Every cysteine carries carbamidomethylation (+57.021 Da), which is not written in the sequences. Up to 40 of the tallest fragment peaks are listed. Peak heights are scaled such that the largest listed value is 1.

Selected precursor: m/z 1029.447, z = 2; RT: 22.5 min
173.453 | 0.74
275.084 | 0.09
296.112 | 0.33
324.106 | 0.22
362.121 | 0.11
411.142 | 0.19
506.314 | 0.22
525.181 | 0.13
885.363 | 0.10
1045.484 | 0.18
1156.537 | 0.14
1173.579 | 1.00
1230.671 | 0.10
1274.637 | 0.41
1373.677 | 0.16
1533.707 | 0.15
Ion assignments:
275.084	internal NC
296.112	a2+
324.106	b2+
411.142	b3+
525.181	b4+
1156.537	y10-NH3+
1173.579	y10+
1274.637	y11+
1373.677	y12+
1533.707	y13+
First choice: CYSNCVTPCNLGEEARK
Certainty: fairly confident, 90%
Alternative assignments: none in contention
Mods: only the fixed ones
Chemical formula: C82H132N26O30S3
Calculated mass: 2056.8765 Da
Bonds covered: 6 of 16
Protein: Oxidoreductase, 2-nitropropane dioxygenase family protein (HMPREF0397_0307, D5RAS2)
Location: 298-314
Observed mass: 2056.879 Da
Order taken from the database: C1-Y2, P8-K17

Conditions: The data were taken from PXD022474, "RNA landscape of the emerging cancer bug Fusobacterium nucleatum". Species: Fusobacterium nucleatum subsp. nucleatum ATCC 23726. The sample: strain: ATCC 23726. Protease: trypsin. The spectra come from Orbitrap Fusion, and fragmentation was by HCD.